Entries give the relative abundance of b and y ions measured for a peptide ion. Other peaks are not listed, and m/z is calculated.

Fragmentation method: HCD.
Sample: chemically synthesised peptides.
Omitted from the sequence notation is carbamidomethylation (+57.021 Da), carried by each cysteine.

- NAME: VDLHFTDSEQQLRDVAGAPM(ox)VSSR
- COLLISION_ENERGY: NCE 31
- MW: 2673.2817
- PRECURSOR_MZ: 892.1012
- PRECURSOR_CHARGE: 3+
175.119 -- 9.72 "y1"
215.103 -- 12.50 "b2"
262.151 -- 2.78 "y2"
346.673 -- 2.78 "y6++"
349.183 -- 4.17 "y3"
448.251 -- 4.17 "y4"
465.246 -- 52.78 "b4"
612.314 -- 22.22 "b5"
631.320 -- 2.78 "y12++"
650.794 -- 1.39 "b11++"
687.862 -- 2.78 "y13++"
692.340 -- 6.95 "y6"
713.362 -- 2.78 "b6"
785.386 -- 4.17 "b13++"
815.920 -- 6.95 "y15++"
820.398 -- 5.55 "y8"
828.389 -- 11.11 "b7"
842.900 -- 5.55 "b14++"
880.441 -- 2.78 "y16++"
891.435 -- 6.95 "y9"
892.434 -- 100.00 "b15++"
915.421 -- 1.39 "b8"
923.957 -- 19.45 "y17++"
927.953 -- 1.39 "b16++"
956.463 -- 2.78 "b17++"
981.471 -- 12.50 "y18++"
990.504 -- 2.78 "y10"
991.982 -- 8.33 "b18++"
1031.995 -- 47.22 "y19++"
1044.463 -- 2.78 "b9"
1105.531 -- 61.13 "y11"
1174.058 -- 8.33 "y21++"
//

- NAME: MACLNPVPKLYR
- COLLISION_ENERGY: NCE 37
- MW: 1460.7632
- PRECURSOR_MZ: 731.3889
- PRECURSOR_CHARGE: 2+
175.119 -- 15.00 "y1"
203.085 -- 11.00 "b2"
338.182 -- 6.00 "y2"
363.116 -- 49.00 "b3"
436.771 -- 2.00 "y7++"
451.266 -- 5.00 "y3"
476.200 -- 2.00 "b4"
493.793 -- 1.00 "y8++"
579.361 -- 2.00 "y4"
630.350 -- 2.00 "y10++"
676.414 -- 49.00 "y5"
775.482 -- 7.00 "y6"
872.535 -- 100.00 "y7"
986.578 -- 41.99 "y8"
1099.662 -- 17.00 "y9"
1259.693 -- 4.00 "y10"
//

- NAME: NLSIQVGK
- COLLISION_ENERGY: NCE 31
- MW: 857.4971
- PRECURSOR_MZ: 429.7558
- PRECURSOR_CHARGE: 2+
147.113 -- 11.00 "y1"
204.134 -- 34.01 "y2"
228.134 -- 28.00 "b2"
303.203 -- 47.00 "y3"
315.166 -- 4.00 "b3"
428.250 -- 9.00 "b4"
431.261 -- 24.00 "y4"
544.345 -- 24.00 "y5"
631.377 -- 100.00 "y6"
744.461 -- 5.00 "y7"
//

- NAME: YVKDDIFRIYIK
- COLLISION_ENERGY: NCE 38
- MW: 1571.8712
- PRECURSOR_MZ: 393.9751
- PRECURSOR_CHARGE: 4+
147.113 -- 100.00 "y1"
260.197 -- 33.01 "y2"
263.139 -- 7.00 "b2"
420.261 -- 27.00 "y6++"
423.260 -- 10.00 "y3"
534.316 -- 6.00 "y8++"
591.830 -- 18.01 "y9++"
621.288 -- 8.00 "b5"
655.877 -- 9.00 "y10++"
692.445 -- 11.00 "y5"
839.514 -- 43.99 "y6"
952.598 -- 17.00 "y7"
1037.542 -- 7.00 "b8"
1067.625 -- 15.00 "y8"
1182.652 -- 23.00 "y9"
//

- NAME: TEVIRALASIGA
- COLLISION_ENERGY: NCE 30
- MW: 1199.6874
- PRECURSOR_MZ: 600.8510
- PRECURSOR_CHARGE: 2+
147.076 -- 49.00 "y2"
231.098 -- 38.99 "b2"
260.160 -- 18.01 "y3"
330.166 -- 9.00 "b3"
347.193 -- 6.00 "y4"
392.240 -- 5.00 "b7++"
418.230 -- 4.00 "y5"
427.758 -- 5.00 "b8++"
471.274 -- 9.00 "b9++"
599.351 -- 5.00 "b5"
670.388 -- 6.00 "b6"
758.452 -- 6.00 "y8"
783.472 -- 20.00 "b7"
854.509 -- 37.99 "b8"
871.536 -- 12.00 "y9"
941.541 -- 100.00 "b9"
970.604 -- 17.00 "y10"
1054.625 -- 33.01 "b10"
1111.647 -- 4.00 "b11"
//

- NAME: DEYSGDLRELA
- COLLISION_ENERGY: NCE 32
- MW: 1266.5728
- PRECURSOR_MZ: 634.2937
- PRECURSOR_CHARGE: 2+
203.139 -- 9.00 "y2"
245.077 -- 87.99 "b2"
408.140 -- 17.00 "b3"
488.283 -- 12.00 "y4"
495.172 -- 4.00 "b4"
601.367 -- 54.00 "y5"
716.394 -- 10.00 "y6"
773.415 -- 50.98 "y7"
860.447 -- 100.00 "y8"
936.406 -- 3.00 "b8"
1023.511 -- 42.99 "y9"
1065.448 -- 9.00 "b9"
//

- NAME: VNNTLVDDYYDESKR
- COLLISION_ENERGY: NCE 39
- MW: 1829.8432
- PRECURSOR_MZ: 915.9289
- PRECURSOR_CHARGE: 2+
175.119 -- 100.00 "y1"
214.119 -- 77.98 "b2"
303.214 -- 9.00 "y2"
328.162 -- 18.01 "b3"
390.246 -- 46.00 "y3"
429.209 -- 17.00 "b4"
519.289 -- 97.02 "y4"
634.315 -- 23.00 "y5"
797.379 -- 21.00 "y6"
960.442 -- 79.00 "y7"
1075.469 -- 52.98 "y8"
1190.496 -- 64.01 "y9"
1289.564 -- 48.00 "y10"
1402.649 -- 25.00 "y11"
1503.696 -- 10.00 "y12"
//

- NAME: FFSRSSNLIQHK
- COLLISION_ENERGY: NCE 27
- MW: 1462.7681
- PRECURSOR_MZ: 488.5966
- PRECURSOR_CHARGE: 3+
147.113 -- 4.00 "y1"
263.161 -- 2.00 "y4++"
284.172 -- 9.00 "y2"
295.144 -- 6.00 "b2"
319.703 -- 3.00 "y5++"
412.230 -- 6.00 "y3"
413.696 -- 3.00 "b7++"
470.238 -- 4.00 "b8++"
525.314 -- 16.00 "y4"
541.807 -- 2.00 "y9++"
585.323 -- 100.00 "y10++"
638.398 -- 5.00 "y5"
658.857 -- 77.00 "y11++"
712.341 -- 4.00 "b6"
752.441 -- 2.00 "y6"
826.384 -- 15.00 "b7"
939.468 -- 8.00 "b8"
1180.611 -- 1.00 "b10"
//

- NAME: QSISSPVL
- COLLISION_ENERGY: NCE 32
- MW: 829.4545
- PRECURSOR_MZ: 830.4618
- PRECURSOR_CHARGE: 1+
216.098 -- 33.01 "b2"
231.170 -- 9.00 "y2"
328.223 -- 100.00 "y3"
329.182 -- 33.01 "b3"
415.255 -- 23.00 "y4"
416.214 -- 8.00 "b4"
503.246 -- 11.00 "b5"
699.367 -- 6.00 "b7"
//